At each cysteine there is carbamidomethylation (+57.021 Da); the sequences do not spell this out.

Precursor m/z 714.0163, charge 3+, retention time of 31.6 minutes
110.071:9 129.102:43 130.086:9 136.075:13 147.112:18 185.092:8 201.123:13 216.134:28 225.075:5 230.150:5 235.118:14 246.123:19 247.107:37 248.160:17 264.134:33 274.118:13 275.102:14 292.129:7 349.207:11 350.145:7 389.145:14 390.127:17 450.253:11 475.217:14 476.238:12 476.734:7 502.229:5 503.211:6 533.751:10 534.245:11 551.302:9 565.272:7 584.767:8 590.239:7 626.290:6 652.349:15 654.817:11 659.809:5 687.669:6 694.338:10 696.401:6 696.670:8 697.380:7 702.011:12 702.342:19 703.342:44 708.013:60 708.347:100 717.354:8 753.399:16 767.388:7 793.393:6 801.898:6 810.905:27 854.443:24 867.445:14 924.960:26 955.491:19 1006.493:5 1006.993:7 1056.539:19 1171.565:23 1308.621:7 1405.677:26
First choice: QYDISKPHDTTTTTTTTTK
Confidence: secure
Modified residues: none
Precursor mass error: -2.8 ppm
Cleavages seen: 18 of 18
Precursor neutral mass: 2139.027 Da
Order taken from the database: none
Peak annotations: precursor-17^3 at 708.347, precursor-18^3 at 708.013, y13^2 at 703.342, y1-18 at 129.102, a2 at 264.134, internal SK at 216.134, y15^2 at 810.905, y17^2 at 924.960, y13 at 1405.677, y8 at 854.443, y11 at 1171.565, y10 at 1056.539, y9 at 955.491, y1 at 147.112, y2 at 248.160, b3-17 at 390.127, y7 at 753.399, y6 at 652.349, y16^2 at 867.445, b3-18 at 389.145, internal PH at 235.118, b2-17 at 275.102, internal IS at 201.123, immonium Y at 136.075, b2-18 at 274.118, b8-18^2 at 476.238, y4 at 450.253, b9-17^2 at 534.245, y3 at 349.207, y12^2 at 654.817, b9-18^2 at 533.751, y1-17 at 130.086, immonium H at 110.071, y5 at 551.302, b6-18 at 717.354, b10-17^2 at 584.767, b2 at 292.129, y18^2 iso1 at 1006.993, b5-17 at 590.239, y14^2 at 767.388, internal PHD at 350.145, y12 at 1308.621, b4-17 at 503.211, y15-18^2 at 801.898, b4-18 at 502.229, y2-18 at 230.150, y18^2 at 1006.493

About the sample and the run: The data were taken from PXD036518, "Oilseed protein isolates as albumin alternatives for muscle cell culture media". The sample: organism: Brassica napus; material: rapeseed protein isolate; extract: alkaline extraction, acid precipitation, soluble at pH 7.2, ultrafiltration 3 kDa. Digested with trypsin. The fragmentation method was HCD, and the measurements were made on Orbitrap Exploris 480.